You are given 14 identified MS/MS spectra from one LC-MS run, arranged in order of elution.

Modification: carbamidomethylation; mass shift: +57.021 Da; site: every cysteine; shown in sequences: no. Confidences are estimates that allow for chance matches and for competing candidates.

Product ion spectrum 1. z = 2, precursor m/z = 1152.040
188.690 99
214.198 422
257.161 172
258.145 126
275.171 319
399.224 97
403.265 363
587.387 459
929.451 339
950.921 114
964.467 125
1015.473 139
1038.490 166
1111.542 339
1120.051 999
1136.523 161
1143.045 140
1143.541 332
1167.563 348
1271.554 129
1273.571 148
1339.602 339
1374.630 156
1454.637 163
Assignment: VKLESQEDTHGDDM[Oxidation]DALKQK, probability 90%
PTMs: oxidation on M14
Fragment matches:
| m/z | ion |
|---|---|
| 275.171 | y2 |
| 403.265 | y3 |
| 587.387 | y5 |
| 964.467 | y8 |
| 1136.523 | y10 |
| 1273.571 | y11 |
| 1374.630 | y12 |
| 929.451 | b8 |
| 1167.563 | b10 |
| 1339.602 | b12 |
| 1454.637 | b13 |
| 950.921 | b17²⁺ |
| 257.161 | y2-H2O |
| 258.145 | y2-NH3 |
| 1120.051 | p-CH4SO²⁺ |
| 1143.045 | p-H2O²⁺ |
| 1143.541 | p-H2O²⁺ iso1 |

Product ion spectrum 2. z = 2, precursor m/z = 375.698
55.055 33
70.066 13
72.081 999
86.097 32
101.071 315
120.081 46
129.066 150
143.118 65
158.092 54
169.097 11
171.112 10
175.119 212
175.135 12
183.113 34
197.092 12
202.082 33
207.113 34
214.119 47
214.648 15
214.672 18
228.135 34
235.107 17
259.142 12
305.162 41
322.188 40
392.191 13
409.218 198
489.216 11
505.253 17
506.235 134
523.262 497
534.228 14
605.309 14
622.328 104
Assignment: GAVNSFR, probability 99%
PTMs: none
Fragment matches:
| m/z | ion |
|---|---|
| 175.119 | y1 |
| 322.188 | y2 |
| 409.218 | y3 |
| 523.262 | y4 |
| 622.328 | y5 |
| 129.066 | b2 |
| 228.135 | b3 |
| 158.092 | y1-NH3 |
| 305.162 | y2-NH3 |
| 392.191 | y3-NH3 |
| 505.253 | y4-H2O |
| 506.235 | y4-NH3 |
| 605.309 | y5-NH3 |
| 101.071 | a2 |
| 143.118 | int AV-CO |
| 171.112 | int AV |
| 202.082 | int NS |
| 207.113 | int SF-CO |
| 214.119 | int VN |
| 235.107 | int SF |
| 72.081 | Imm-V |
| 120.081 | Imm-F |

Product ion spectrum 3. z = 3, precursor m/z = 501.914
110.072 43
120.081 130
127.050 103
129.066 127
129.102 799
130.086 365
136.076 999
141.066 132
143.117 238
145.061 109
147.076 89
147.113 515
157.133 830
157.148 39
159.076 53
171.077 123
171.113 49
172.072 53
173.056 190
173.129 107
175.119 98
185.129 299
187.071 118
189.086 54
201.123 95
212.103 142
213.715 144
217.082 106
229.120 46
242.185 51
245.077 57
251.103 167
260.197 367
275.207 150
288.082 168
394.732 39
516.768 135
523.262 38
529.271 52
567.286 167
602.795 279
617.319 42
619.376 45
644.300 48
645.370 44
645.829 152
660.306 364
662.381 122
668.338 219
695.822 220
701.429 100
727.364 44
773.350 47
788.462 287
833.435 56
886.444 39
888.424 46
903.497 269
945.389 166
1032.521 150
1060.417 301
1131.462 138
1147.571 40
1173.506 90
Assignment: LADGDEDSGRVEIK, probability 99%
PTMs: none
Fragment matches:
| m/z | ion |
|---|---|
| 147.113 | y1 |
| 260.197 | y2 |
| 701.429 | y6 |
| 788.462 | y7 |
| 394.732 | y7²⁺ |
| 903.497 | y8 |
| 1032.521 | y9 |
| 516.768 | y9²⁺ |
| 1147.571 | y10 |
| 602.795 | y11²⁺ |
| 660.306 | y12²⁺ |
| 695.822 | y13²⁺ |
| 185.129 | b2 |
| 129.102 | y1-H2O |
| 130.086 | y1-NH3 |
| 242.185 | y2-H2O |
| 157.133 | a2 |
| 288.082 | int DGD |

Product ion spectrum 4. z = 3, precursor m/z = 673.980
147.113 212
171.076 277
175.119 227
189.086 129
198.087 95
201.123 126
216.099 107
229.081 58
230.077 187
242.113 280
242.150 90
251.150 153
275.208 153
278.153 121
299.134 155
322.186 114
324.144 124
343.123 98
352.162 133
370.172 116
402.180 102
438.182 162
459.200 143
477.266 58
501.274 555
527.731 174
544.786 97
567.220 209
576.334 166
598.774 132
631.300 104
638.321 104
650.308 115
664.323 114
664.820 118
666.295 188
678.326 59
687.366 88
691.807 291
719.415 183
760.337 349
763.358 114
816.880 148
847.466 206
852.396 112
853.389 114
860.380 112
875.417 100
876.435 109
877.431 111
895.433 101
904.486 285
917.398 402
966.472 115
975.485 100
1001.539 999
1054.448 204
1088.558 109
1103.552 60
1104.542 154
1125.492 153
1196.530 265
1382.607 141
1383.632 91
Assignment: AGSTALHWAAHGGHVECMK, probability 99%
PTMs: only the fixed ones
Fragment matches:
| m/z | ion |
|---|---|
| 147.113 | y1 |
| 278.153 | y2 |
| 438.182 | y3 |
| 567.220 | y4 |
| 666.295 | y5 |
| 402.180 | y6²⁺ |
| 860.380 | y7 |
| 917.398 | y8 |
| 459.200 | y8²⁺ |
| 1054.448 | y9 |
| 527.731 | y9²⁺ |
| 1125.492 | y10 |
| 1196.530 | y11 |
| 598.774 | y11²⁺ |
| 1382.607 | y12 |
| 691.807 | y12²⁺ |
| 760.337 | y13²⁺ |
| 816.880 | y14²⁺ |
| 852.396 | y15²⁺ |
| 216.099 | b3 |
| 501.274 | b6 |
| 638.321 | b7 |
| 895.433 | b9 |
| 966.472 | b10 |
| 1103.552 | b11 |
| 198.087 | b3-H2O |
| 299.134 | b4-H2O |
| 370.172 | b5-H2O |
| 877.431 | b9-H2O |
| 171.076 | int ST-H2O |
| 189.086 | int ST |
| 251.150 | int LH |
| 322.186 | int ALH |
| 324.144 | int HW |

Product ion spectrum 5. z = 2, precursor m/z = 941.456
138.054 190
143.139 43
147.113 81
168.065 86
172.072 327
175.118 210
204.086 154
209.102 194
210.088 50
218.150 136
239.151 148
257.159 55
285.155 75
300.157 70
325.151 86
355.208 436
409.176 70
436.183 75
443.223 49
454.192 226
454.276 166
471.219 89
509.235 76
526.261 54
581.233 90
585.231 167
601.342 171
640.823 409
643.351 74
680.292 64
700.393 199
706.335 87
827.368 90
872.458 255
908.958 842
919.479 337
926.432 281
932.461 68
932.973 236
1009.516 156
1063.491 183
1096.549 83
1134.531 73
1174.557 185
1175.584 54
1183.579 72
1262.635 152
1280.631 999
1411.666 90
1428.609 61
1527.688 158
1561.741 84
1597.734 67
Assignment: GNLGEMPSSHGDVFVHAK, probability 90%
PTMs: none
Fragment matches:
| m/z | ion |
|---|---|
| 147.113 | y1 |
| 218.150 | y2 |
| 355.208 | y3 |
| 454.276 | y4 |
| 601.342 | y5 |
| 872.458 | y8 |
| 1009.516 | y9 |
| 1096.549 | y10 |
| 1183.579 | y11 |
| 1280.631 | y12 |
| 640.823 | y12²⁺ |
| 1411.666 | y13 |
| 706.335 | y13²⁺ |
| 1597.734 | y15 |
| 172.072 | b2 |
| 285.155 | b3 |
| 471.219 | b5 |
| 1428.609 | b14 |
| 1527.688 | b15 |
| 1262.635 | y12-H2O |
| 325.151 | b4-NH3 |
| 454.192 | b5-NH3 |
| 585.231 | b6-NH3 |
| 257.159 | a3 |
| 443.223 | a5 |
| 209.102 | int HA |
| 300.157 | int LGE |
| 581.233 | int PSSHGD |

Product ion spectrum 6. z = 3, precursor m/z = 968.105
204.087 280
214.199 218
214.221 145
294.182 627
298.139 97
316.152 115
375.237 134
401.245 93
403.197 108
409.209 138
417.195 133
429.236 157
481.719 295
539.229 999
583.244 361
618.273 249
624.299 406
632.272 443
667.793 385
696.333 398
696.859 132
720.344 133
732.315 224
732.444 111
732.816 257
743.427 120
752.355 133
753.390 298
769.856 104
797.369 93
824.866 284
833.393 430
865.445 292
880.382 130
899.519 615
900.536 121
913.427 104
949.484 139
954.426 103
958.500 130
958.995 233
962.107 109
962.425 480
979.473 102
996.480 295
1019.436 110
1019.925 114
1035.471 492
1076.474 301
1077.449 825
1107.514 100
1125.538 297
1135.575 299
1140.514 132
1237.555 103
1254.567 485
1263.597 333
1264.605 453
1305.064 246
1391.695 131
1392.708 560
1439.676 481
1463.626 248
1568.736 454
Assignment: HRCEIHEDWAEGKEEMLQSQDFK, probability 99%
PTMs: only the fixed ones
Fragment matches:
| m/z | ion |
|---|---|
| 294.182 | y2 |
| 409.209 | y3 |
| 624.299 | y5 |
| 752.355 | y6 |
| 865.445 | y7 |
| 996.480 | y8 |
| 1125.538 | y9 |
| 1254.567 | y10 |
| 1439.676 | y12 |
| 720.344 | y12²⁺ |
| 1568.736 | y13 |
| 913.427 | y15²⁺ |
| 1035.471 | y17²⁺ |
| 583.244 | b4 |
| 696.333 | b5 |
| 833.393 | b6 |
| 417.195 | b6²⁺ |
| 962.425 | b7 |
| 481.719 | b7²⁺ |
| 1077.449 | b8 |
| 539.229 | b8²⁺ |
| 632.272 | b9²⁺ |
| 667.793 | b10²⁺ |
| 1463.626 | b11 |
| 732.315 | b11²⁺ |
| 824.866 | b13²⁺ |
| 1019.436 | b16²⁺ |
| 1305.064 | b21²⁺ |
| 979.473 | y8-NH3 |
| 1107.514 | y9-H2O |
| 1237.555 | y10-NH3 |
| 880.382 | b14-H2O²⁺ |
| 962.107 | p-H2O³⁺ |
| 732.816 | b11²⁺ iso1 |

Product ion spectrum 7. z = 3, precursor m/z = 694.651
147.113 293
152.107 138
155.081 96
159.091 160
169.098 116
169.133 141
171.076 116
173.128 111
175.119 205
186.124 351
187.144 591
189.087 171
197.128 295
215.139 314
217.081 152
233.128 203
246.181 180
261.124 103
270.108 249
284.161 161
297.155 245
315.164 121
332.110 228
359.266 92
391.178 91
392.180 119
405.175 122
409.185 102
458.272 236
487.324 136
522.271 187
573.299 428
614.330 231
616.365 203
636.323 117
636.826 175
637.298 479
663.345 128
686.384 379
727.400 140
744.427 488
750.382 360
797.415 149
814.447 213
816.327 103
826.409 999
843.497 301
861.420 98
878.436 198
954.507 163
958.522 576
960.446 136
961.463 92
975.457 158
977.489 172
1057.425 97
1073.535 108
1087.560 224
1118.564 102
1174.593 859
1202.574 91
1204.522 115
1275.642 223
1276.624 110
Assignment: GKPAQCENDGFQIDIM[Oxidation]SR, probability 90%
PTMs: oxidation on M16
Fragment matches:
| m/z | ion |
|---|---|
| 175.119 | y1 |
| 409.185 | y3 |
| 522.271 | y4 |
| 637.298 | y5 |
| 750.382 | y6 |
| 878.436 | y7 |
| 186.124 | b2 |
| 1057.425 | b10 |
| 391.178 | y3-H2O |
| 458.272 | y4-CH4SO |
| 573.299 | y5-CH4SO |
| 686.384 | y6-CH4SO |
| 814.447 | y7-CH4SO |
| 861.420 | y7-NH3 |
| 169.098 | b2-NH3 |
| 233.128 | b5-NH3²⁺ |

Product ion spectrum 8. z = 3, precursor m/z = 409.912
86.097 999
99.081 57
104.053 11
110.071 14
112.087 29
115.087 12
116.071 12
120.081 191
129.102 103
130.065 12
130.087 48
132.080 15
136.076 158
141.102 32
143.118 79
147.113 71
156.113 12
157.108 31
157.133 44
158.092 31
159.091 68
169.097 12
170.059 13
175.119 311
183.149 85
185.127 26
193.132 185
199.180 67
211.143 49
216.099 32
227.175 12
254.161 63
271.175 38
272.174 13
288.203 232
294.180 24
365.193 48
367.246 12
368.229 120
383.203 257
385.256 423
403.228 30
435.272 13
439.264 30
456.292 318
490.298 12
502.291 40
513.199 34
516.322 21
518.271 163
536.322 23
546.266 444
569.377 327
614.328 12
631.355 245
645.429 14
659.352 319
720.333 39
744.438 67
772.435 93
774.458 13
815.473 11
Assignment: RPEYILAPIR, probability 99%
PTMs: none
Fragment matches:
| m/z | ion |
|---|---|
| 175.119 | y1 |
| 288.203 | y2 |
| 385.256 | y3 |
| 193.132 | y3²⁺ |
| 456.292 | y4 |
| 569.377 | y5 |
| 254.161 | b2 |
| 383.203 | b3 |
| 546.266 | b4 |
| 659.352 | b5 |
| 772.435 | b6 |
| 157.108 | y1-H2O |
| 158.092 | y1-NH3 |
| 271.175 | y2-NH3 |
| 367.246 | y3-H2O |
| 368.229 | y3-NH3 |
| 439.264 | y4-NH3 |
| 365.193 | b3-H2O |
| 518.271 | a4 |
| 631.355 | a5 |
| 744.438 | a6 |
| 141.102 | int AP-CO |
| 157.133 | int LA-CO |
| 169.097 | int AP |
| 183.149 | int PI-CO |
| 185.127 | int LA |
| 199.180 | int IL-CO |
| 211.143 | int PI |
| 227.175 | int IL |
| 86.097 | Imm-L/I |
| 112.087 | Imm-R-NH3 |
| 136.076 | Imm-Y |

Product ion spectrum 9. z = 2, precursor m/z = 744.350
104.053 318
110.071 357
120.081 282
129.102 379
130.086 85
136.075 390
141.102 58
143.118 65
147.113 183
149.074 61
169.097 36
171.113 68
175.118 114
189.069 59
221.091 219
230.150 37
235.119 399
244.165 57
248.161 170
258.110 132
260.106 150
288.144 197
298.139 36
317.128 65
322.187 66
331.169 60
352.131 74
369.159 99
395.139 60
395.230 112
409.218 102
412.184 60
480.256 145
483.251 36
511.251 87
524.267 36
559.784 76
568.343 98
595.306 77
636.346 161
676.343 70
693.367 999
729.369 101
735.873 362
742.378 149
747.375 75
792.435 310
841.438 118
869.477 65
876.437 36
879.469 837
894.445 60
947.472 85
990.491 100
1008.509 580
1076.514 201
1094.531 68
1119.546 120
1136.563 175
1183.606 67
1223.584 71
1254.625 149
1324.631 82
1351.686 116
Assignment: YGMQESVGGVASFR, probability 99%
PTMs: none
Fragment matches:
| m/z | ion |
|---|---|
| 175.118 | y1 |
| 322.187 | y2 |
| 409.218 | y3 |
| 480.256 | y4 |
| 636.346 | y6 |
| 693.367 | y7 |
| 792.435 | y8 |
| 879.469 | y9 |
| 1008.509 | y10 |
| 1136.563 | y11 |
| 1324.631 | y13 |
| 221.091 | b2 |
| 352.131 | b3 |
| 676.343 | y7-NH3 |
| 990.491 | y10-H2O |
| 1119.546 | y11-NH3 |
| 559.784 | y11-H2O²⁺ |
| 143.118 | int VA-CO |
| 171.113 | int VA |
| 189.069 | int GM |
| 258.110 | int QE |
| 260.106 | int MQ |
| 317.128 | int GMQ |
| 104.053 | Imm-M |
| 120.081 | Imm-F |
| 136.075 | Imm-Y |

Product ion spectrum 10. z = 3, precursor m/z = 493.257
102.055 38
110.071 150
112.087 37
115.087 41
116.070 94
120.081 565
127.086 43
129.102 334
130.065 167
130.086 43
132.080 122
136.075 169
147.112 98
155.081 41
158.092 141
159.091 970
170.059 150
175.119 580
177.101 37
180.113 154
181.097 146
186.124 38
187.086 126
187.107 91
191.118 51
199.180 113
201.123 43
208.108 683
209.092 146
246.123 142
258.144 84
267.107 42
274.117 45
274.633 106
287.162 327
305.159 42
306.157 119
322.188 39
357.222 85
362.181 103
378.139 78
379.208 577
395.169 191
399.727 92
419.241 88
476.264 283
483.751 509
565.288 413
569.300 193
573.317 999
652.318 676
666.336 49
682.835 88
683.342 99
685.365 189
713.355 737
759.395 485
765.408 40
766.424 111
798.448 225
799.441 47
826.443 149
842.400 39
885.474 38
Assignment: LSRPDSGLSWGFR, probability 99%
PTMs: none
Fragment matches:
| m/z | ion |
|---|---|
| 175.119 | y1 |
| 322.188 | y2 |
| 379.208 | y3 |
| 565.288 | y4 |
| 652.318 | y5 |
| 765.408 | y6 |
| 682.835 | y12²⁺ |
| 201.123 | b2 |
| 357.222 | b3 |
| 569.300 | b5 |
| 713.355 | b7 |
| 826.443 | b8 |
| 158.092 | y1-NH3 |
| 305.159 | y2-NH3 |
| 362.181 | y3-NH3 |
| 274.633 | y4-NH3²⁺ |
| 685.365 | a7 |
| 798.448 | a8 |
| 246.123 | int SW-CO |
| 258.144 | int SGL |
| 274.117 | int SW |
| 112.087 | Imm-R-NH3 |
| 120.081 | Imm-F |
| 159.091 | Imm-W |
| 683.342 | y12²⁺ iso1 |

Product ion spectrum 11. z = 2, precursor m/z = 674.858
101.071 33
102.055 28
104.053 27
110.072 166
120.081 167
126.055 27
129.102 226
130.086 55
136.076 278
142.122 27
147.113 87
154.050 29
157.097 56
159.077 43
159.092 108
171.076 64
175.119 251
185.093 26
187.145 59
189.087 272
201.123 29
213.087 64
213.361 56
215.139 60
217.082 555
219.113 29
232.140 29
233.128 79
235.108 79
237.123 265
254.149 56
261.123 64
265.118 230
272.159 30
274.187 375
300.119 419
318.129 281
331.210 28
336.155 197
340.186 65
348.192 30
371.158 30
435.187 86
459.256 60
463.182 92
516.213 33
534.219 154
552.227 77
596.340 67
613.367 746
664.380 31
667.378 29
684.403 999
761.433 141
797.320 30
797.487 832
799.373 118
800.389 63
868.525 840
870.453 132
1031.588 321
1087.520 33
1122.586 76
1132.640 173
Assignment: SETYAIAPIEVR, probability 99%
PTMs: none
Fragment matches:
| m/z | ion |
|---|---|
| 175.119 | y1 |
| 274.187 | y2 |
| 613.367 | y5 |
| 684.403 | y6 |
| 797.487 | y7 |
| 868.525 | y8 |
| 1031.588 | y9 |
| 1132.640 | y10 |
| 217.082 | b2 |
| 318.129 | b3 |
| 552.227 | b5 |
| 596.340 | y5-NH3 |
| 667.378 | y6-NH3 |
| 300.119 | b3-H2O |
| 463.182 | b4-H2O |
| 534.219 | b5-H2O |
| 189.087 | a2 |
| 235.108 | int YA |
| 237.123 | int TY-CO |
| 265.118 | int TY |
| 336.155 | int TYA |
| 340.186 | int PIE |
| 348.192 | int YAI |
| 102.055 | Imm-E |
| 136.076 | Imm-Y |

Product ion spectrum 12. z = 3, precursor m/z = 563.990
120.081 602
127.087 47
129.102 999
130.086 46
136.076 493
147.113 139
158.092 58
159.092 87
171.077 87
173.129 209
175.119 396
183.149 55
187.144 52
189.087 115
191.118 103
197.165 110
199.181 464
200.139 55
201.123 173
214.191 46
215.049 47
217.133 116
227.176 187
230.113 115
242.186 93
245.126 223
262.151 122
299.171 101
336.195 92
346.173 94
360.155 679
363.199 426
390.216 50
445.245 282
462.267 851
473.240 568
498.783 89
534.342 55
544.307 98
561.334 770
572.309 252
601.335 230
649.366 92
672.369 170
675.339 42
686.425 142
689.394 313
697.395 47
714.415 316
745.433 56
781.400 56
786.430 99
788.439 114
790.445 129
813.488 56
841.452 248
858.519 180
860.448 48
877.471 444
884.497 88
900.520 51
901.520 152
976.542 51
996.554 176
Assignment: KIPFDIVSTQVVTSR, probability 99%
PTMs: none
Fragment matches:
| m/z | ion |
|---|---|
| 175.119 | y1 |
| 262.151 | y2 |
| 363.199 | y3 |
| 462.267 | y4 |
| 561.334 | y5 |
| 689.394 | y6 |
| 790.445 | y7 |
| 877.471 | y8 |
| 976.542 | y9 |
| 242.186 | b2 |
| 601.335 | b5 |
| 714.415 | b6 |
| 813.488 | b7 |
| 900.520 | b8 |
| 158.092 | y1-NH3 |
| 245.126 | y2-NH3 |
| 346.173 | y3-NH3 |
| 445.245 | y4-NH3 |
| 544.307 | y5-NH3 |
| 672.369 | y6-NH3 |
| 336.195 | y6-H2O²⁺ |
| 860.448 | y8-NH3 |
| 697.395 | b6-NH3 |
| 214.191 | a2 |
| 686.425 | a6 |
| 171.077 | int ST-H2O |
| 173.129 | int VT-CO |
| 189.087 | int ST |
| 201.123 | int VT |
| 230.113 | int TQ |
| 360.155 | int PFD |
| 473.240 | int IPFD |
| 572.309 | int PFDIV |
| 120.081 | Imm-F |

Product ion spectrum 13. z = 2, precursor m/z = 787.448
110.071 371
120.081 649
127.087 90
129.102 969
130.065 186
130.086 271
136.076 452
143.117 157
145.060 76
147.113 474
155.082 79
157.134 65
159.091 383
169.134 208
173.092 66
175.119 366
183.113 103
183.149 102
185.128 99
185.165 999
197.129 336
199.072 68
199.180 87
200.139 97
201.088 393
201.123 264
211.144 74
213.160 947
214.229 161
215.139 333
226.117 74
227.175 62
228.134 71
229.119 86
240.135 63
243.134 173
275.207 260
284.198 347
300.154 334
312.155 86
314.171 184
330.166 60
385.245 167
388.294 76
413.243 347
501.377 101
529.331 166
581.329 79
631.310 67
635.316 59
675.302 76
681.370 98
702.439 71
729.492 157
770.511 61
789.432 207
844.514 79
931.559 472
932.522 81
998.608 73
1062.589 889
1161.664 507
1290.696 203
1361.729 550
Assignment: VLAEVMSDVELLKK, probability 99%
PTMs: none
Fragment matches:
| m/z | ion |
|---|---|
| 147.113 | y1 |
| 275.207 | y2 |
| 388.294 | y3 |
| 501.377 | y4 |
| 729.492 | y6 |
| 844.514 | y7 |
| 931.559 | y8 |
| 1062.589 | y9 |
| 1161.664 | y10 |
| 581.329 | y10²⁺ |
| 1290.696 | y11 |
| 1361.729 | y12 |
| 681.370 | y12²⁺ |
| 213.160 | b2 |
| 284.198 | b3 |
| 413.243 | b4 |
| 129.102 | y1-H2O |
| 130.086 | y1-NH3 |
| 185.165 | a2 |
| 385.245 | a4 |
| 157.134 | int LA-CO |
| 173.092 | int AE-CO |
| 185.128 | int LA |
| 199.180 | int LL-CO |
| 201.088 | int AE |
| 201.123 | int EV-CO |
| 215.139 | int EL-CO |
| 227.175 | int LL |
| 229.119 | int EV |
| 243.134 | int EL |
| 300.154 | int AEV |
| 314.171 | int LAE |

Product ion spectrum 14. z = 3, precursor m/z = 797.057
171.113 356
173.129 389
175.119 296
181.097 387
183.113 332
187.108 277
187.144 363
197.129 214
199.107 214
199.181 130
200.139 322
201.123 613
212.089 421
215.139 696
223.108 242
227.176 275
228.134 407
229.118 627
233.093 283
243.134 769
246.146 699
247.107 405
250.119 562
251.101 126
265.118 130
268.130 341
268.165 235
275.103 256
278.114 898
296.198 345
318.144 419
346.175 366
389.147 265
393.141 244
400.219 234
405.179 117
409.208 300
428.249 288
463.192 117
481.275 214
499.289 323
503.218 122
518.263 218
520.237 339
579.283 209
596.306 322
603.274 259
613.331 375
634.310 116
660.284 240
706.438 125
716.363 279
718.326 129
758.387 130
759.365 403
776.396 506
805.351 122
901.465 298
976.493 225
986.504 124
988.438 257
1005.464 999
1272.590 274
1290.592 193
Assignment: VTLNANYGGDPTSYATLLEYNI, probability 90%
PTMs: none
Fragment matches:
| m/z | ion |
|---|---|
| 246.146 | y2 |
| 409.208 | y3 |
| 201.123 | b2 |
| 428.249 | b4 |
| 499.289 | b5 |
| 613.331 | b6 |
| 776.396 | b7 |
| 1005.464 | b10 |
| 1290.592 | b13 |
| 228.134 | y2-H2O |
| 229.118 | y2-NH3 |
| 520.237 | y4-H2O |
| 634.310 | y5-NH3 |
| 183.113 | b2-H2O |
| 296.198 | b3-H2O |
| 481.275 | b5-H2O |
| 596.306 | b6-NH3 |
| 758.387 | b7-H2O |
| 759.365 | b7-NH3 |
| 988.438 | b10-NH3 |
| 1272.590 | b13-H2O |
| 173.129 | a2 |
| 278.114 | int YGG |
| 393.141 | int YGGD |
| 400.219 | int TLNA |
| 463.192 | int NANY |

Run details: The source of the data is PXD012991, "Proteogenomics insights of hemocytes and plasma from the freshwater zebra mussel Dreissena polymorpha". Sample source (organism): Dreissena polymorpha. Peptides were generated by digestion with trypsin. Measurements were performed with Q Exactive as the instrument.